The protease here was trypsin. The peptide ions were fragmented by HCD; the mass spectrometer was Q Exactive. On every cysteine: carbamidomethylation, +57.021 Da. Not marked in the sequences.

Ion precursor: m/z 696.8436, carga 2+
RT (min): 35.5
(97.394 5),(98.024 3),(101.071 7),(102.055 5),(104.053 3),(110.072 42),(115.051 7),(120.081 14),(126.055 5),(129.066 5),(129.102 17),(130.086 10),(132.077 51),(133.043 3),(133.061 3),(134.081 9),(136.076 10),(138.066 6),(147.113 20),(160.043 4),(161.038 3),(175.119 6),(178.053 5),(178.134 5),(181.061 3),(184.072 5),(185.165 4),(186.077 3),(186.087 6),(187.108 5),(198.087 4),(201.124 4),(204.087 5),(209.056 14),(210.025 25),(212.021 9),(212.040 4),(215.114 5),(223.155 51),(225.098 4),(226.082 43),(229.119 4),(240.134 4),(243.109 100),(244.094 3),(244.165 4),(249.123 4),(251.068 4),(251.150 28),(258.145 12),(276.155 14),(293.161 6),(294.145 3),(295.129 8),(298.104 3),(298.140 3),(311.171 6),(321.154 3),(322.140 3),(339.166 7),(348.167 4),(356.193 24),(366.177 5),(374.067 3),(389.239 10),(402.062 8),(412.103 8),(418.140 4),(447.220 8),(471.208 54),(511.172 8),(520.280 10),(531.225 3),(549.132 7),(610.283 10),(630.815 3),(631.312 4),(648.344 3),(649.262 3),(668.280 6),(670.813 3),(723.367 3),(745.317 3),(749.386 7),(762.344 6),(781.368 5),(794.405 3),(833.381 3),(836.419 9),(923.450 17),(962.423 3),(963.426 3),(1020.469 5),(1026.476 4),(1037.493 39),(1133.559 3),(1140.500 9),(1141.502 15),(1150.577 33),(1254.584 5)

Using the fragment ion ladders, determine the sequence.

Precursor m/z 696.8436, charge 2+, neutral mass 1391.673 Da.

y-ion series, C-terminus onward, starting at 19.018 (water plus a proton):
y1 147.113: +128.095 = K
y2 276.155: +129.042 = E
y3 389.239: +113.084 = L/I
y4 520.280: +131.041 = M
y5 648.344: +128.064 = Q
y6 749.386: +101.042 = T
y7 836.419: +87.033 = S
y8 923.450: +87.031 = S
y9 1037.493: +114.043 = N
y10 1150.577: +113.084 = L/I
End of the y ladder to MH+: 242.10 = a gap that could be N + Q

b ions, from the N-terminus, starting at a proton (1.007):
b2 243.109: +242.102 = a gap that could be N + Q
b3 356.193: +113.084 = L/I

These singly charged ions give only part of the sequence: [gap 242.102]LNSSTQMLEK. Any L could be I.

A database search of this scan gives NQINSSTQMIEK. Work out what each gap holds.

NQ weighs 242.102, for the gap of 242.102.
The whole peptide comes to 1391.671 Da, against 1391.673 measured.

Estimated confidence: 99%
Fragment matches:
243.109  b2
226.082  b2-NH3
1037.493  y9
1150.577  y10
356.193  b3
147.113  y1
923.450  y8
129.102  y1-H2O
276.155  y2
258.145  y2-H2O
520.280  y4
389.239  y3
130.086  y1-NH3
836.419  y7
339.166  b3-NH3
101.071  imm. Q
749.386  y6
1020.469  y9-NH3
102.055  imm. E
215.114  a2
225.098  b2-H2O
631.312  y5-NH3
1133.559  y10-NH3
630.815  y11-H2O 2+
648.344  y5
104.053  imm. M